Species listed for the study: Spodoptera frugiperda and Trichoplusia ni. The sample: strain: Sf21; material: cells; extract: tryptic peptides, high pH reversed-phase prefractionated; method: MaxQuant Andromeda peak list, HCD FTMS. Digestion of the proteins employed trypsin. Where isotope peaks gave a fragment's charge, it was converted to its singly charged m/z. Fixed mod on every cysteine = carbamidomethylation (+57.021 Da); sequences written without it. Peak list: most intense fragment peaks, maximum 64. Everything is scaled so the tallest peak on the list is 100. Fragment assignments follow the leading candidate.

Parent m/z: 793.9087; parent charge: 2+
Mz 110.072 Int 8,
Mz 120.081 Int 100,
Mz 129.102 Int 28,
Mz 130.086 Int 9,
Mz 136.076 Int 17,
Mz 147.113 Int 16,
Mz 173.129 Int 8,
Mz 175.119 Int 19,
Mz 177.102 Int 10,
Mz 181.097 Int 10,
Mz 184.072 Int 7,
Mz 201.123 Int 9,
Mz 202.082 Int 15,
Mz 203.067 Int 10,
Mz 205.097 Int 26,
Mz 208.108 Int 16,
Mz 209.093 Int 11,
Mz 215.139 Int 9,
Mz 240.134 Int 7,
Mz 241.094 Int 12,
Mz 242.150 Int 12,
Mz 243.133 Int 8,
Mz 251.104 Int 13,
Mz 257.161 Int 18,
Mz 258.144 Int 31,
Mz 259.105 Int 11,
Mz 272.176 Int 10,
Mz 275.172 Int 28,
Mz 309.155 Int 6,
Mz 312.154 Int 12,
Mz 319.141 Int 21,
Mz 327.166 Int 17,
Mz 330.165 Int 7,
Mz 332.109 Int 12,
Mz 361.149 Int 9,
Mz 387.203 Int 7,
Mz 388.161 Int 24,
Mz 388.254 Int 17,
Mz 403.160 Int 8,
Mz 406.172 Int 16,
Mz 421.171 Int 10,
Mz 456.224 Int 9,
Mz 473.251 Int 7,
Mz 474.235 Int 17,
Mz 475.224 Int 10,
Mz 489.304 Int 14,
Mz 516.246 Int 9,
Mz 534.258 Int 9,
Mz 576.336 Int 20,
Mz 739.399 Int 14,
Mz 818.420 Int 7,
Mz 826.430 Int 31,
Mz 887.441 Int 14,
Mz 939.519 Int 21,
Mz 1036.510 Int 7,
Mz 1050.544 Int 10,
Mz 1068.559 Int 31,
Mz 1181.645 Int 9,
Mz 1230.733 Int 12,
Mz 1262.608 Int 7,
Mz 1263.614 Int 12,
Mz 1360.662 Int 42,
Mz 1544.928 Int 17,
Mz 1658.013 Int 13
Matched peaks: 147.113: y1, 275.172: y2, 388.254: y3, 489.304: y4, 576.336: y5, 739.399: y6, 826.430: y7, 939.519: y8, 1068.559: y9, 1181.645: y10, 205.097: b2, 319.141: b3, 406.172: b4, 129.102: y1-H2O, 130.086: y1-NH3, 257.161: y2-H2O, 258.144: y2-NH3, 1050.544: y9-H2O, 388.161: b4-H2O, 177.102: a2, 173.129: internal SI-CO, 184.072: internal NS-H2O, 201.123: internal SI, 202.082: internal NS, 215.139: internal TI, 241.094: internal GNS-H2O, 242.150: internal IQ, 243.133: internal IE, 251.104: internal SY, 259.105: internal GNS, 312.154: internal SIE-H2O, 330.165: internal SIE, 120.081: immonium F, 136.076: immonium Y
Proposed sequence: FGNSIELSYSTIQK
Reliability: very high
Chemical formula: C71H111N17O24 | Calculated mass: 1585.7988 Da | Error: +2.6 ppm | Share of listed intensity explained: 64% | Cleavages seen: 12 of 13 | Stretches of unproven order: F1-G2